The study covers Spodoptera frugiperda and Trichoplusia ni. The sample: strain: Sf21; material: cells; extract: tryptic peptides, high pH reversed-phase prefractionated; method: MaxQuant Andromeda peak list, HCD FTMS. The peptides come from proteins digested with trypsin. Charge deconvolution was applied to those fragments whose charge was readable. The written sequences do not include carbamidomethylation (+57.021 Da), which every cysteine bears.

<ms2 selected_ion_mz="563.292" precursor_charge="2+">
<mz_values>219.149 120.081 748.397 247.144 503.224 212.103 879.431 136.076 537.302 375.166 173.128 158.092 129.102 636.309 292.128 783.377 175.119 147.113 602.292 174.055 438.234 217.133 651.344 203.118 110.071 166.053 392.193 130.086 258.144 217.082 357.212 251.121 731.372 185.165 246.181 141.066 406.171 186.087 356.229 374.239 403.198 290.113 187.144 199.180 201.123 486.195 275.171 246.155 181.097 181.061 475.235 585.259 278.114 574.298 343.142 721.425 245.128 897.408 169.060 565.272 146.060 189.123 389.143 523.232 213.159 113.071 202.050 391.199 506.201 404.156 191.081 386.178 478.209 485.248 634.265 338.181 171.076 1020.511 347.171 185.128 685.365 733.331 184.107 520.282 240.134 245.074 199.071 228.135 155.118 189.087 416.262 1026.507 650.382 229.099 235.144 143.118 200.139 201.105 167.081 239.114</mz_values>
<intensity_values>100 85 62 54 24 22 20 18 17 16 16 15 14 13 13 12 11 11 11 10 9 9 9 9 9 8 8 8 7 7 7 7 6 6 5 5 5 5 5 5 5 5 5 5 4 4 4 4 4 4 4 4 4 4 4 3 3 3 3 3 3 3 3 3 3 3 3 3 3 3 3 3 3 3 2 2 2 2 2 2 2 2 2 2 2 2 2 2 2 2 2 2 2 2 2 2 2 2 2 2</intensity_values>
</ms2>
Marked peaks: {"219.149": "a2", "120.081": "immonium F", "748.397": "y6", "247.144": "b2", "503.224": "int. PNYQ", "212.103": "int. PN", "879.431": "y7", "136.076": "immonium Y", "537.302": "y4", "375.166": "int. PNY", "129.102": "y1-18", "292.128": "int. YQ", "147.113": "y1", "602.292": "int. PNYQV", "651.344": "y5", "130.086": "y1-17", "357.212": "y3-17", "731.372": "y6-17", "246.181": "y2", "406.171": "int. NYQ", "356.229": "y3-18", "374.239": "y3", "475.235": "b4", "278.114": "int. NY", "343.142": "int. MPN", "391.199": "int. YQV", "184.107": "int. PN-28", "228.135": "int. QV", "1026.507": "y8", "229.099": "int. MP", "200.139": "int. QV-28", "201.105": "int. MP-28"}
Candidate: VFMPNYQVK
Probability correct: 0.99
Mods: none
Molecular formula: C53H80N12O13S
Theoretical neutral mass: 1124.5689 Da
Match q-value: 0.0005
Neutral mass: 1124.569 Da
Order not fixed by the main ion series: none